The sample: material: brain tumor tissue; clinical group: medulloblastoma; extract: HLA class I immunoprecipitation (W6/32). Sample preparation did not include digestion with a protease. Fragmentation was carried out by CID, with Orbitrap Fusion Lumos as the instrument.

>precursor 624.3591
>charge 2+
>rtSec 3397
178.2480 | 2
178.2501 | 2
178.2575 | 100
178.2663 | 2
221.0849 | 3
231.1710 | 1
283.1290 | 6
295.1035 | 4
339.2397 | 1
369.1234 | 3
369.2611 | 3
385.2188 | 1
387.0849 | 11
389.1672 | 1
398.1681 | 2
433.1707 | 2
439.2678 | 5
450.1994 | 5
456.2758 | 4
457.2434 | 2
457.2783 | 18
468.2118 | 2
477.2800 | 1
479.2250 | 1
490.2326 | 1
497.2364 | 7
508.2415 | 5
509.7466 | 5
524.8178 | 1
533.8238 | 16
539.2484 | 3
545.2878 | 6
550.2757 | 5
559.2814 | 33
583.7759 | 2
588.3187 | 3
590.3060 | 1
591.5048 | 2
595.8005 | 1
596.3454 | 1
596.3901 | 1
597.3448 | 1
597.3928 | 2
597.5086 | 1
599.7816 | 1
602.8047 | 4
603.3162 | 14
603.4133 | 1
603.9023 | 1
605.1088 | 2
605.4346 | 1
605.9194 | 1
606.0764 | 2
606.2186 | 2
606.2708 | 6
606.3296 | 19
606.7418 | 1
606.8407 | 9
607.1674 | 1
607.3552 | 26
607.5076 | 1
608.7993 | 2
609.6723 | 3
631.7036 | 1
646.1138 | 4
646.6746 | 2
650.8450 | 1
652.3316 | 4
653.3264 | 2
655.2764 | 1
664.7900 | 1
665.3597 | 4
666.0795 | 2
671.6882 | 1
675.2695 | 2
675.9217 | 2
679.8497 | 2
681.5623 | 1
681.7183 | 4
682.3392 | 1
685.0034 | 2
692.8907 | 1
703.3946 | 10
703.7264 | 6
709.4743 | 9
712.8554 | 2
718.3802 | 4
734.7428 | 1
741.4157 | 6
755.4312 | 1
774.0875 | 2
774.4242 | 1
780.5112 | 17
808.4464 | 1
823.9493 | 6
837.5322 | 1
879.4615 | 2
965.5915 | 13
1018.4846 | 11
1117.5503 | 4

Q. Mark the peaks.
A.
283.13	y2 +TY
468.21	y4 +GQ
539.25	y5 +A
652.33	y6 +L
879.46	y9 +GGL
369.26	b3 +RVI
596.39	b6 +GGL
709.47	b7 +L
780.51	b8 +A
837.53	b9 +G
965.59	b10 +Q
533.82	b11++ +T
450.20	y4-H2O
524.82	b11-H2O++

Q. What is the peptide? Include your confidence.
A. {"RVIGGLLAGQTY": "near certain"}

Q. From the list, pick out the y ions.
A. y2, y4, y5, y6 and y9.

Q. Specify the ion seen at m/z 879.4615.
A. The m/z 879.4615 peak is y9, meaning the last 9 residues (GGLLAGQTY), charge 1+.

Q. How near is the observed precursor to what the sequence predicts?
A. With a calculated m/z of 624.3590, the error comes to +0.2 ppm.